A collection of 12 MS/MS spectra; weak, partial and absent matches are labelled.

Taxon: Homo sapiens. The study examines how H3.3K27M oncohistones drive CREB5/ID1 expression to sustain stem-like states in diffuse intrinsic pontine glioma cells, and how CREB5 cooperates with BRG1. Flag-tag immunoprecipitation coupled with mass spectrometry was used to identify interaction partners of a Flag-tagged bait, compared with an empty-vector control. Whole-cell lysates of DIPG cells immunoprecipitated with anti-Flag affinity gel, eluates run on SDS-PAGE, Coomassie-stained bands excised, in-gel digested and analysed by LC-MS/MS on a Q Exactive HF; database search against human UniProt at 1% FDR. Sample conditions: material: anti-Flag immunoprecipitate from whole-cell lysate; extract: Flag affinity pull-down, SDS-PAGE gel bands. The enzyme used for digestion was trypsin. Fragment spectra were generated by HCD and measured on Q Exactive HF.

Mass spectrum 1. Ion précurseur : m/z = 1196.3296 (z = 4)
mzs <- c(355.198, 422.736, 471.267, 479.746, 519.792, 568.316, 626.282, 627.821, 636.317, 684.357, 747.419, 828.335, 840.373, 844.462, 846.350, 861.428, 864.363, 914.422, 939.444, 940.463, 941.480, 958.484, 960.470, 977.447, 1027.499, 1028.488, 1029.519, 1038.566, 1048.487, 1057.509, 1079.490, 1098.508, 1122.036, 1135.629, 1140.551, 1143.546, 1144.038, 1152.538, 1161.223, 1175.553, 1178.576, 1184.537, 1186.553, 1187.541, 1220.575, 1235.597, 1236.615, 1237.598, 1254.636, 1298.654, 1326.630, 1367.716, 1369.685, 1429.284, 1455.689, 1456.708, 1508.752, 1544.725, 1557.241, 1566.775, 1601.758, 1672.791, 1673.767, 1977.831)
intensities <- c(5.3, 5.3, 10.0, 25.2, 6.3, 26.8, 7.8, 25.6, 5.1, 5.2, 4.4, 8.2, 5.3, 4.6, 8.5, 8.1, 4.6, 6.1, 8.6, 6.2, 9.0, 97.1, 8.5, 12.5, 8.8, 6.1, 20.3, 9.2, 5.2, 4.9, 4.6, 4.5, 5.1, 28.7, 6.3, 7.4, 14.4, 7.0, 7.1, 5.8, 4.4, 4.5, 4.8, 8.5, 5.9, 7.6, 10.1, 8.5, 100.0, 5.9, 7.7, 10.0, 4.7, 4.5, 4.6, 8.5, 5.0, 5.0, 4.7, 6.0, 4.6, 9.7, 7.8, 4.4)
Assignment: unidentified

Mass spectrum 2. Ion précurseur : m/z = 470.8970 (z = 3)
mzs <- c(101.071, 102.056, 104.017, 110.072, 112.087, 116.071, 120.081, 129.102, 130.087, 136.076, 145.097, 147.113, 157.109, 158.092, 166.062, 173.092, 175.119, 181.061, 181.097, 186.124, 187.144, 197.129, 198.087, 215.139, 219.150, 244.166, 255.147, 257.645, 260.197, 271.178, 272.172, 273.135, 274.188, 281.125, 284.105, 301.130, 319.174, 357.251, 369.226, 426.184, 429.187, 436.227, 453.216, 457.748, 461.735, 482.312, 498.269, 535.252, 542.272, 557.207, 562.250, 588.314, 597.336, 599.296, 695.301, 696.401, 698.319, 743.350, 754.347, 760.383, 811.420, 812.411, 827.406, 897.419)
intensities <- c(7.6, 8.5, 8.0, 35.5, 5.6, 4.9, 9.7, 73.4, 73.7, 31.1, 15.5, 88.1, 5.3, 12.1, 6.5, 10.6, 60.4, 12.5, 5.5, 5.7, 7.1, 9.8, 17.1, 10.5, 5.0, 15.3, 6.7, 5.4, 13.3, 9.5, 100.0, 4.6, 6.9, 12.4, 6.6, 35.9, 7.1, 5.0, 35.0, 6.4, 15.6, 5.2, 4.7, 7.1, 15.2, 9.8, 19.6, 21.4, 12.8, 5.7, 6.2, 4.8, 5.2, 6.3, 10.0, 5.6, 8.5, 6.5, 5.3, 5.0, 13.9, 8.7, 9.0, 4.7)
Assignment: YHQIGSGKC(triox)EIK, fair, 80%
Matched peaks: 101.071 is imm(Q); 102.056 is imm(E); 110.072 is imm(H); 129.102 is y1-18; 130.087 is y1-17; 136.076 is imm(Y); 147.113 is y1; 260.197 is y2; 273.135 is a2; 301.130 is b2; 429.187 is b3; 436.227 is b8^2; 542.272 is b4; 599.296 is b5; 743.350 is b7

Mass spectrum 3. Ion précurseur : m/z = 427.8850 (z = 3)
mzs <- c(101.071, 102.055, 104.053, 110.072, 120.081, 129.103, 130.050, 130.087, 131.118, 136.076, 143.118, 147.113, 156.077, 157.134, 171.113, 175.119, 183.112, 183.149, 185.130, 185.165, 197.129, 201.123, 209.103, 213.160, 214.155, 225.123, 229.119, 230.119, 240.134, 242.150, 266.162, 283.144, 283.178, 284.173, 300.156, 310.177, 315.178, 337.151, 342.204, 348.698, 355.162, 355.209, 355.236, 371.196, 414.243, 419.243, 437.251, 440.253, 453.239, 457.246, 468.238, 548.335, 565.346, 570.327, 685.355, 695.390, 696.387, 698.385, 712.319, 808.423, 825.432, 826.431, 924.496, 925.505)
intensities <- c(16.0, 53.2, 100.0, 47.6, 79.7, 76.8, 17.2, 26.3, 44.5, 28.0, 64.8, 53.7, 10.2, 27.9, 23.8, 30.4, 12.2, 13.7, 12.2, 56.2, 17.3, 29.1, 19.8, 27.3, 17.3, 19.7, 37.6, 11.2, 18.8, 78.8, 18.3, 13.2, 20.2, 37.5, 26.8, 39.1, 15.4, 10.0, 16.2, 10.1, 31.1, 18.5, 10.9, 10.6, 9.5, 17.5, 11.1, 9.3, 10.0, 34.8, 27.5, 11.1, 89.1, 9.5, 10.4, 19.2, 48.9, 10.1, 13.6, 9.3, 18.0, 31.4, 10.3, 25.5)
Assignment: (pyro)-EKDLEDLFYK, tentative, 55%
Matched peaks: 102.055 is imm(E); 120.081 is imm(F); 129.103 is y1-18; 130.087 is y1-17; 136.076 is imm(Y); 147.113 is y1; 240.134 is b2; 310.177 is y2; 337.151 is b3-18; 355.162 is b3; 457.246 is y3; 570.327 is y4; 685.355 is y5; 712.319 is b6

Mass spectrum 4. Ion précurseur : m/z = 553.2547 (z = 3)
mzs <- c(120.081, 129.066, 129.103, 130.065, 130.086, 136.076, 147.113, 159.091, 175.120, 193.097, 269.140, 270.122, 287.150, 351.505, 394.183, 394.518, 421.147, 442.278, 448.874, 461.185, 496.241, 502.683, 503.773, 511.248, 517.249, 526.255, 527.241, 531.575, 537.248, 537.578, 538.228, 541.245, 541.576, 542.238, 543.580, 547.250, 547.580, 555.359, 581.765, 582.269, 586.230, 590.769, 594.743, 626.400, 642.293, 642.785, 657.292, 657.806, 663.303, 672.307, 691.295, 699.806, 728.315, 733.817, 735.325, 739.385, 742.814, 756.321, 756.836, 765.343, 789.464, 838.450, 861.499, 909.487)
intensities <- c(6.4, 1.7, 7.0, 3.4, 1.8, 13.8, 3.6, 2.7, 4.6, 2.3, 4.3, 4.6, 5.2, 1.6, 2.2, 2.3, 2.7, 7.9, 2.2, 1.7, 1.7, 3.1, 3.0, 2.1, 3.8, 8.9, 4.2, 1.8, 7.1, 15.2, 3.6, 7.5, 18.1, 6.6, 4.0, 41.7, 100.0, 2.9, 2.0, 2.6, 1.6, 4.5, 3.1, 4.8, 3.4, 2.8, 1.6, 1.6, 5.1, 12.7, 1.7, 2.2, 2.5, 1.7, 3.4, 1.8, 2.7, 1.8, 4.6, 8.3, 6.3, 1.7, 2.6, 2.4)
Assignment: QWYESHYALPLGR, carrying a calcium ion in place of two protons (+37.947 Da) at an undetermined site, good, 90%
Matched peaks: 136.076 is imm(Y); 159.091 is imm(W); 175.120 is y1; 287.150 is a2; 394.183 is y10^3; 394.518 is y10^3 isotope; 442.278 is y4; 461.185 is b3-17; 547.250 is precursor-18^3; 547.580 is precursor-17^3; 555.359 is y5; 581.765 is y10-18^2; 582.269 is y10-17^2; 590.769 is y10^2; 626.400 is y6; 663.303 is y11-18^2; 672.307 is y11^2; 733.817 is b12-17^2; 756.836 is y12-17^2; 765.343 is y12^2; 789.464 is y7; 909.487 is y8-17

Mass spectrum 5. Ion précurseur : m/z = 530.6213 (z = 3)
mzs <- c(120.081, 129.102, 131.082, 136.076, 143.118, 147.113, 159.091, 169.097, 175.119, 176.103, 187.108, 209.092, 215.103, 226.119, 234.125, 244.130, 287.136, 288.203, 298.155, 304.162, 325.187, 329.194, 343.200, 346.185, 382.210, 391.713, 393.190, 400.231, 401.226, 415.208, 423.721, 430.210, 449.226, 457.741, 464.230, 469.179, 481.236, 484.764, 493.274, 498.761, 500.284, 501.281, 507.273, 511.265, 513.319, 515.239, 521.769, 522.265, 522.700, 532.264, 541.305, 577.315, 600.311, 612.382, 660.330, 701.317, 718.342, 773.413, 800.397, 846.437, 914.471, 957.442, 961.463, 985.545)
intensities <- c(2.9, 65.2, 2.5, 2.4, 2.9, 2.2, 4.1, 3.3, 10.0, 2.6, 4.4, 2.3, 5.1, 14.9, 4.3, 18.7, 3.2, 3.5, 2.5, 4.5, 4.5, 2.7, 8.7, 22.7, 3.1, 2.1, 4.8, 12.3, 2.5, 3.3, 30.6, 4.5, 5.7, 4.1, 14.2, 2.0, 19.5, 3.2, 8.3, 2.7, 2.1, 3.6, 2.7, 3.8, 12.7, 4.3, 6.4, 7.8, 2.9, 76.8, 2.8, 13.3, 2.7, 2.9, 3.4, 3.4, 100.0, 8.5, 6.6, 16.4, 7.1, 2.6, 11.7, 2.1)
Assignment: KRE(cam)ELSNVLAAM(ox)R, speculative, 15%; or KREE(cam)LSNVLAAM(ox)R, speculative, 15%
The site of the modification is ambiguous.
Matched peaks (top candidate): 175.119 is y1; 329.194 is y3-64; 391.713 is b6-18^2; 393.190 is y3; 400.231 is y4-64; 449.226 is b7-17^2; 457.741 is b7^2; 464.230 is y4; 498.761 is b8-17^2; 507.273 is b8^2; 513.319 is y5-64; 577.315 is y5; 600.311 is b4; 612.382 is y6-64; 914.471 is b7

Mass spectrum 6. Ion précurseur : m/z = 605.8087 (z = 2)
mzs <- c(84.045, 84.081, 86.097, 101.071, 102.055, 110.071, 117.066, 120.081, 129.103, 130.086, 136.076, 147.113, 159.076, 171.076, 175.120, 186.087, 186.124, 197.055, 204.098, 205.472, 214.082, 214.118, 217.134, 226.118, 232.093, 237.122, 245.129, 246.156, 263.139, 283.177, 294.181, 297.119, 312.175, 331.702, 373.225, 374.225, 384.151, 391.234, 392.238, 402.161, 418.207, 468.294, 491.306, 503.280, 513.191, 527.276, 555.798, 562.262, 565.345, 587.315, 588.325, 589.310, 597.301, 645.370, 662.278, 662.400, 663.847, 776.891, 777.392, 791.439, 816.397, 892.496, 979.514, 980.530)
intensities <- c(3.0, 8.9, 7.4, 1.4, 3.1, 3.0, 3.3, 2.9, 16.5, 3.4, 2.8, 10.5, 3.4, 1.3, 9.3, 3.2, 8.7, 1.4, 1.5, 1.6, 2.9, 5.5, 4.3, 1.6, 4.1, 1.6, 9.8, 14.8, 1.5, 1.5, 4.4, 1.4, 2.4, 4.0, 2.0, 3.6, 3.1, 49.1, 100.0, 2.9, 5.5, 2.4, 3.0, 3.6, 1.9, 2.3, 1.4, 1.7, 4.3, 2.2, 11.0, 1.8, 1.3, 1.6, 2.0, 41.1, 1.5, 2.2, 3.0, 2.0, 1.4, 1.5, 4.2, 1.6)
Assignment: (cam)-SSSTEPPPPVR, fair, 70%
Matched peaks: 84.045 is imm(E-18); 102.055 is imm(E); 117.066 is a1; 175.120 is y1; 204.098 is a2; 214.082 is b2-18; 232.093 is b2; 283.177 is y5^2; 294.181 is int(PPV); 331.702 is y6^2; 391.234 is int(PPPV); 402.161 is b4-18; 468.294 is y4; 565.345 is y5; 597.301 is precursor-17^2; 645.370 is y6-17; 662.400 is y6; 791.439 is y7; 892.496 is y8; 979.514 is y9

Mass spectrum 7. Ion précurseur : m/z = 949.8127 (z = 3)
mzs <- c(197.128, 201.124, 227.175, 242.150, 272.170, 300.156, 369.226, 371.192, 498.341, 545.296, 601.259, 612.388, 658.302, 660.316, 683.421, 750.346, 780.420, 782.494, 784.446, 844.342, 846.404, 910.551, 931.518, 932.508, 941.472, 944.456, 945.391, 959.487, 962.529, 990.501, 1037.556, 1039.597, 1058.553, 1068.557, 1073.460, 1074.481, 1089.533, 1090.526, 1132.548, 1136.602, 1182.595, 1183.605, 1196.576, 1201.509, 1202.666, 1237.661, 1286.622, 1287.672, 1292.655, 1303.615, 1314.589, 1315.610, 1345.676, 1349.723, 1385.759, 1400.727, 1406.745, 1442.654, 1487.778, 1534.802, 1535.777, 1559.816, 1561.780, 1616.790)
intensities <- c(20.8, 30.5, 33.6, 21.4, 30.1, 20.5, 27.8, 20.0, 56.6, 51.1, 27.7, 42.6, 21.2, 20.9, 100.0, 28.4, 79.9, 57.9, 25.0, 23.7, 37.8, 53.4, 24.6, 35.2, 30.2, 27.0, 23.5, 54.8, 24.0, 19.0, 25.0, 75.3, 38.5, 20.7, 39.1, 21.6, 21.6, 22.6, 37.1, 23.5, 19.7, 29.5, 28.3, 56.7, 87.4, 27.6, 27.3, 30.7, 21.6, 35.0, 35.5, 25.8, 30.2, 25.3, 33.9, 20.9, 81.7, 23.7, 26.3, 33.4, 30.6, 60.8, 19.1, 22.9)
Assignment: LKDVQSMDELKDVYN(deam)HFLLYYGR, fair, 75%
Matched peaks: 784.446 is y6; 931.518 is y7; 1068.557 is y8; 1132.548 is y18^2; 1183.605 is y9; 1196.576 is y19^2; 1287.672 is b11; 1303.615 is y21^2

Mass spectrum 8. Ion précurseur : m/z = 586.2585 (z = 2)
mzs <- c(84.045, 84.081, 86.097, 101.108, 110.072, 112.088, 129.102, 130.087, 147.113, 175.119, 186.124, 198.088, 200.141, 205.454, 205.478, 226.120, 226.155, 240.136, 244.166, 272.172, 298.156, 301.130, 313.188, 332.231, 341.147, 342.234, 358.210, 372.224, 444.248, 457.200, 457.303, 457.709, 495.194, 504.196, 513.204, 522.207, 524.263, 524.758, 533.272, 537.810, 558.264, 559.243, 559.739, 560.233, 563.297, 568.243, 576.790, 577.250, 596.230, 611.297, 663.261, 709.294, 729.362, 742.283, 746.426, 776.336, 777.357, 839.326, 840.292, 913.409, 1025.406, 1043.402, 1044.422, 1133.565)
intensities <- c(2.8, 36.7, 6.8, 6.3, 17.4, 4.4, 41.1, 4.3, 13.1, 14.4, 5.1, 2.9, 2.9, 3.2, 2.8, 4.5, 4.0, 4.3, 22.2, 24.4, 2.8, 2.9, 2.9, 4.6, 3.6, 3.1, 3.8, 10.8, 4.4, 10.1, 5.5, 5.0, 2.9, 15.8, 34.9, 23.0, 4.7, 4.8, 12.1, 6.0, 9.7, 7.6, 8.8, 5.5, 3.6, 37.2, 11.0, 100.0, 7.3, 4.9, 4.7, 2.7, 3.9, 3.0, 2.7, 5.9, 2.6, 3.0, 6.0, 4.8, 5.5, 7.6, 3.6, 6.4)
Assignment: KWQDEDGKK and a calcium ion in place of two protons (+37.947 Da), position not fixed by the fragments, good, 90%
Matched peaks: 84.045 is imm(Q-17); 84.081 is imm(K-17); 101.108 is a1; 129.102 is y1-18; 130.087 is y1-17; 147.113 is y1; 298.156 is b2-17; 332.231 is y3; 504.196 is b8-18^2; 513.204 is b8^2; 522.207 is y8^2; 558.264 is b4; 577.250 is precursor-18^2; 596.230 is y5-18; 839.326 is y7-18; 840.292 is b6; 1025.406 is b8; 1043.402 is y8

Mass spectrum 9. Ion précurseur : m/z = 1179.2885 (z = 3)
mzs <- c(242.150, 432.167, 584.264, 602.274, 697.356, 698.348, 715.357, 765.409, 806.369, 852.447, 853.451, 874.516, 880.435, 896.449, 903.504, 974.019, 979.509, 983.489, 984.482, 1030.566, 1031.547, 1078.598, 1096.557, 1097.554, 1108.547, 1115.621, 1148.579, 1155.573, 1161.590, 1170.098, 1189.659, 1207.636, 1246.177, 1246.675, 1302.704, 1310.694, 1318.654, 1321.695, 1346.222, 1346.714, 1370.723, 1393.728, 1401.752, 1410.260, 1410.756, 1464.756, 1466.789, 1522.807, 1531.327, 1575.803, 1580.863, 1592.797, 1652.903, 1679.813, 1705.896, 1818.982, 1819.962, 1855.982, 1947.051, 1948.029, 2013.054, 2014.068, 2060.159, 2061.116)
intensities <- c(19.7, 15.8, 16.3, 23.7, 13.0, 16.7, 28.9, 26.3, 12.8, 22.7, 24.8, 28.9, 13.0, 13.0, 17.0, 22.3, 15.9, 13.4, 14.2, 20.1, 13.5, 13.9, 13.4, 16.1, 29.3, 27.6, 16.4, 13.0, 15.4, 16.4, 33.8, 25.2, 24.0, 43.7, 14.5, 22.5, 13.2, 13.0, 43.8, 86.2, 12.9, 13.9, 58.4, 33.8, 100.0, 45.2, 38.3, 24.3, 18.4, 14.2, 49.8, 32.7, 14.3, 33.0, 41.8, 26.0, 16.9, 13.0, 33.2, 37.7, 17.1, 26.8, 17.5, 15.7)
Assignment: GISSEQIQAENFGLLGAIIQGSLVEVDREFWK isolated at M+2, firm, 99%
Backbone bonds with an ion: 16 of 31; Order not fixed by the main ion series: G1-Q6, N11-F12, G13-L14, G16-A17, G21-V24, R28-K32
Matched peaks: 242.150 is int(QI); 584.264 is b6-18; 602.274 is b6; 697.356 is b7-18; 698.348 is b7-17; 715.357 is b7; 765.409 is y5; 853.451 is y14^2; 880.435 is y6; 896.449 is b9-18; 974.019 is y17^2; 979.509 is y7; 1030.566 is y18^2; 1078.598 is y19-17^2; 1108.547 is y8; 1115.621 is y20^2; 1246.177 is y22^2; 1246.675 is y22^2 isotope; 1302.704 is y10-18; 1310.694 is y23^2; 1346.222 is y24^2; 1346.714 is y24^2 isotope; 1410.260 is y25^2; 1410.756 is y25^2 isotope; 1464.756 is y12; 1466.789 is y26^2; 1575.803 is y13-17; 1592.797 is y13; 1705.896 is y14; 1818.982 is y15; 1947.051 is y17

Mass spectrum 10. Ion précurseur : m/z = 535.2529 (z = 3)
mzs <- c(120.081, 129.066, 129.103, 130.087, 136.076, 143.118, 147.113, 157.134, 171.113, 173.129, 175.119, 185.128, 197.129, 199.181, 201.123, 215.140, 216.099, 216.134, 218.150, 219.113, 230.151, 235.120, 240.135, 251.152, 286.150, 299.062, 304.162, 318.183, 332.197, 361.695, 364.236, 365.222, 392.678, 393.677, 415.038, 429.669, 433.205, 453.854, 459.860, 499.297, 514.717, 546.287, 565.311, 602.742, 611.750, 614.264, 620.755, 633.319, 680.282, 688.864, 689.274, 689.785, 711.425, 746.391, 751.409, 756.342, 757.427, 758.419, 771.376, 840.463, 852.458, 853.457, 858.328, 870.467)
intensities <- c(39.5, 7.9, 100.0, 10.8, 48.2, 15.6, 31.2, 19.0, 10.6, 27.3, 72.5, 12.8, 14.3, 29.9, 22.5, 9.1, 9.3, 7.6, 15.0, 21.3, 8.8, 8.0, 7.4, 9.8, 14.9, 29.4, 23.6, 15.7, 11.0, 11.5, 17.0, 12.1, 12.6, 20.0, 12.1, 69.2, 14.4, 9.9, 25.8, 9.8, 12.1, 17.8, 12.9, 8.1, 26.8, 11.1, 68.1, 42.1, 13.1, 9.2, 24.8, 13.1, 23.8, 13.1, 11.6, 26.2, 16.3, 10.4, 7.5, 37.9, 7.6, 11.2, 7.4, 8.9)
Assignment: LIHPDEDISLEER, carrying a potassium ion in place of a proton (+37.956 Da) at an undetermined site, good, 90%
Matched peaks: 175.119 is y1; 199.181 is a2; 286.150 is y2-18; 304.162 is y2; 364.236 is b3; 429.669 is b7^2; 433.205 is y3; 459.860 is y11^3; 514.717 is y8^2; 546.287 is y4; 611.750 is y10-18^2; 620.755 is y10^2; 633.319 is y5; 680.282 is y11-18^2; 689.274 is y11^2; 746.391 is y6; 858.328 is b7

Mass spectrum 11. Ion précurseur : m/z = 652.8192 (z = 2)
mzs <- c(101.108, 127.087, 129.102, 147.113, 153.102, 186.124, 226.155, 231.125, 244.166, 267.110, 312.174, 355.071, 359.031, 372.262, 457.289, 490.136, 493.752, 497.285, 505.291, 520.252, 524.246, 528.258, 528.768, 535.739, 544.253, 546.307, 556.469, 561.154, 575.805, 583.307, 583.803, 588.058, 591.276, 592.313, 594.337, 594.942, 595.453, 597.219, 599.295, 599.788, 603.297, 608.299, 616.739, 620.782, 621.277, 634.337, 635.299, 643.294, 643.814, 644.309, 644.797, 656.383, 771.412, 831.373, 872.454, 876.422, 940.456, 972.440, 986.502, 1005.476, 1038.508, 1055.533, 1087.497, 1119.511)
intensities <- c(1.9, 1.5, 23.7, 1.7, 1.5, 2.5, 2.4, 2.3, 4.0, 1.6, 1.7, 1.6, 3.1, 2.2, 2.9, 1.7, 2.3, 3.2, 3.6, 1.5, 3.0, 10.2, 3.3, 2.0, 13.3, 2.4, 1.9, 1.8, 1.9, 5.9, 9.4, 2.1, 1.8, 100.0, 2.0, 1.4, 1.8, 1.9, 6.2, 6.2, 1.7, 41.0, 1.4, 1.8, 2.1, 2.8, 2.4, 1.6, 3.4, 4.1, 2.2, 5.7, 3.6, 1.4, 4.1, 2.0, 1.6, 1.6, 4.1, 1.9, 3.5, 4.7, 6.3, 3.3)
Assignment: GKNENSEC(pam)PKK, tentative, 40%
Matched peaks: 101.108 is imm(K); 129.102 is y1-18; 147.113 is y1; 186.124 is b2; 372.262 is y3; 546.307 is y4; 643.814 is precursor-18^2; 644.309 is precursor-17^2; 876.422 is y7; 1005.476 is y8; 1119.511 is y9

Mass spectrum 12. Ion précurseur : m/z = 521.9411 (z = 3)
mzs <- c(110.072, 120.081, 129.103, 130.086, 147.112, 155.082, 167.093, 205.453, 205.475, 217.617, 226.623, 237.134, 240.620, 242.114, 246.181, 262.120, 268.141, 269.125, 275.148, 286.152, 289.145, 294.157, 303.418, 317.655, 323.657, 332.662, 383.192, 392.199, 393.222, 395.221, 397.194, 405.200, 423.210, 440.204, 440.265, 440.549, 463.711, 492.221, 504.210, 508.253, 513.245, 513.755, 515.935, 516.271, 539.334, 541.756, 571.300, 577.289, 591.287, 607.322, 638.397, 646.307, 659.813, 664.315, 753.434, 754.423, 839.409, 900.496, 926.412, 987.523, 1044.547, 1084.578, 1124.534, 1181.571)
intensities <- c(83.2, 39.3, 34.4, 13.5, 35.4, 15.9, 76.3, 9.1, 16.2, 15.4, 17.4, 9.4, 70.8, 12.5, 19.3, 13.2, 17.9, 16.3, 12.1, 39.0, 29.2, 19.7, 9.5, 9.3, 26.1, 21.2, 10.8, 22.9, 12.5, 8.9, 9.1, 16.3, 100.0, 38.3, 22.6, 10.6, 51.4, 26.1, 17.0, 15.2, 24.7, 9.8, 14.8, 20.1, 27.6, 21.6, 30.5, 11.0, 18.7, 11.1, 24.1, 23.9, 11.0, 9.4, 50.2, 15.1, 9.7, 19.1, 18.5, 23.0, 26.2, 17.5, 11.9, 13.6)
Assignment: ERHPGSFDVVH(cam)VK, fair, 75%
Matched peaks: 110.072 is imm(H); 120.081 is imm(F); 129.103 is y1-18; 130.086 is y1-17; 147.112 is y1; 155.082 is int(PG); 242.114 is int(PGS); 246.181 is y2; 268.141 is b2-18; 269.125 is b2-17; 286.152 is b2; 289.145 is b5^2; 294.157 is int(VH(cam)); 323.657 is b6-18^2; 332.662 is b6^2; 393.222 is int(VVH(cam)); 395.221 is a3; 397.194 is b7-18^2; 405.200 is b3-18; 423.210 is b3; 440.265 is y3; 463.711 is b8^2; 504.210 is int(PGSFD); 508.253 is int(DVVH(cam)); 513.245 is b9^2; 515.935 is precursor-18^3; 516.271 is precursor-17^3; 539.334 is y4; 571.300 is y10^2; 577.289 is b5; 638.397 is y5; 646.307 is b6-18; 659.813 is b11^2; 664.315 is b6; 753.434 is y6; 900.496 is y7; 926.412 is b8; 987.523 is y8; 1044.547 is y9; 1124.534 is b10